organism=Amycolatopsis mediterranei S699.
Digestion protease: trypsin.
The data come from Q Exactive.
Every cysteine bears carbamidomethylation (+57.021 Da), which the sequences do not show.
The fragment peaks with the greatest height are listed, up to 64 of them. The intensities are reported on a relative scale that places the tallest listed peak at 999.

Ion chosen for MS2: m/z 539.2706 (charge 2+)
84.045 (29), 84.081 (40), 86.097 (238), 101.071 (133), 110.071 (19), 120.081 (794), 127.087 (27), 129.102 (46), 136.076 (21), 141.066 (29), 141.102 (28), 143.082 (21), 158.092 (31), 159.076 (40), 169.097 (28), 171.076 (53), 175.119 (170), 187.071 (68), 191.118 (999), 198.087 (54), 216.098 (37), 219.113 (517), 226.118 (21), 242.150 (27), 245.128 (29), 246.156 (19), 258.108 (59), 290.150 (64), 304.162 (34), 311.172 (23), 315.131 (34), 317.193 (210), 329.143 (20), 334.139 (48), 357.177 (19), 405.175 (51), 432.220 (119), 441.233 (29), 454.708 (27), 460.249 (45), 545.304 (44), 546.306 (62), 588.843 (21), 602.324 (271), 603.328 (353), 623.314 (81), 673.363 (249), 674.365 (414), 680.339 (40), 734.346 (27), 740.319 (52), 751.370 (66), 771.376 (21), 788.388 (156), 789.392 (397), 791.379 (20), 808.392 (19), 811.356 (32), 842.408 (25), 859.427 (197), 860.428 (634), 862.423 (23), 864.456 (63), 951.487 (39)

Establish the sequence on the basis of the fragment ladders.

The neutral mass of the precursor (m/z 539.2706, 2+) is 1076.527 Da.

Start at 19.018 (water plus a proton) and follow the y series from the C-terminus:
y1 175.119: +156.101 = R
y2 246.156: +71.037 = A
y3 317.193: +71.037 = A
y4 432.220: +115.027 = D
y5 545.304: +113.084 = L/I
y6 602.324: +57.020 = G
y7 673.363: +71.039 = A
y8 788.388: +115.025 = D
y9 859.427: +71.039 = A
End of the y ladder to MH+: 218.11 = a gap (could be A + F, in either order)

The b-ion series, read from the N-terminus, with a start of 1.007 (one proton):
b2 219.113: +218.106 = a gap (could be A + F, in either order)
b3 290.150: +71.037 = A
b4 405.175: +115.025 = D

Putting the steps together: {218.106}ADAGLDAAR. This is not a full sequence. L = Leu or Ile.

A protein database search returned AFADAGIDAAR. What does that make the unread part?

AF accounts for the 218.106 gap (calc. 218.106).
The whole peptide comes to 1076.525 Da, against 1076.527 measured.

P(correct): 99%
Peak identities: imm. L/I (86.097); imm. F (120.081); AA internal (143.082); y1-NH3 (158.092); AD-CO internal (159.076); y1 (175.119); AD internal (187.071); a2 (191.118); b2 (219.113); AGI internal (242.150); y2 (246.156); ADA internal (258.108); b3 (290.150); ADAG internal (315.131); y3 (317.193); FAD internal (334.139); DAGI internal (357.177); b4 (405.175); y4 (432.220); y5 (545.304); y6 (602.324); y7 (673.363); y8 (788.388); y9-NH3 (842.408); y9 (859.427)